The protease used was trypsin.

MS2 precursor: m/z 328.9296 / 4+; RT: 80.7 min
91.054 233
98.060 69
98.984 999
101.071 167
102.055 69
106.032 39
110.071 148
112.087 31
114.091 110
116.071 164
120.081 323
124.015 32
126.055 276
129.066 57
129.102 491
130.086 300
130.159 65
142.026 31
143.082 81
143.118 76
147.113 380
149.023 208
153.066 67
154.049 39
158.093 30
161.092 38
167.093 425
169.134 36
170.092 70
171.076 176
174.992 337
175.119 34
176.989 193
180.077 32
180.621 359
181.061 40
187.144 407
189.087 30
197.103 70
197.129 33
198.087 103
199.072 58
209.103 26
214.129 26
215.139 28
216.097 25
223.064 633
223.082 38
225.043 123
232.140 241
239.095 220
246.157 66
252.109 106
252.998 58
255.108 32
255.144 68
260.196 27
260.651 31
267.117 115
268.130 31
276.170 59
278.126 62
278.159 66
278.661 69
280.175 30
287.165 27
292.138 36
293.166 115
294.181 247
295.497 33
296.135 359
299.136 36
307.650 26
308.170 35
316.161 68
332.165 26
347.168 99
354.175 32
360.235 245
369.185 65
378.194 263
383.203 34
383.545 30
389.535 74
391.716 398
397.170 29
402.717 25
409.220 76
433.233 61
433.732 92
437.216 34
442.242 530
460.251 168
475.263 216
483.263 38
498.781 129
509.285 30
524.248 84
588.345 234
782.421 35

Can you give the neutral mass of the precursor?
The value is 1311.689 Da, the product of (m/z − 1.00728) and 4.

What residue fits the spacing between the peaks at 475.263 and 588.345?
The gap is 113.082, which matches leucine or isoleucine (L/I), residue mass 113.084.

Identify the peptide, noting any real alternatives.
QSTITH[+57.0215]IDGRK (90%)

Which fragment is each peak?
a1: 101.071
immonium H: 110.071
immonium R-NH3: 112.087
y1-H2O: 129.102
y1-NH3: 130.086
y1: 147.113
y3++: 180.621
b2-H2O: 198.087
b2-NH3: 199.072
b2: 216.097
b3-H2O: 299.136
b6-H2O++: 354.175
y3: 360.235
y6-NH3++: 383.203
b10+++: 389.535
y6++: 391.716
internal-ITH[+57.0215]: 409.220
y7-H2O++: 433.233
y7++: 442.242
y4: 475.263
y8++: 498.781
internal-TH[+57.0215]ID: 524.248
y5: 588.345
y6: 782.421

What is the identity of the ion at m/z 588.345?
What appears at m/z 588.345 is y5, namely the last 5 residues (IDGRK), charge 1+.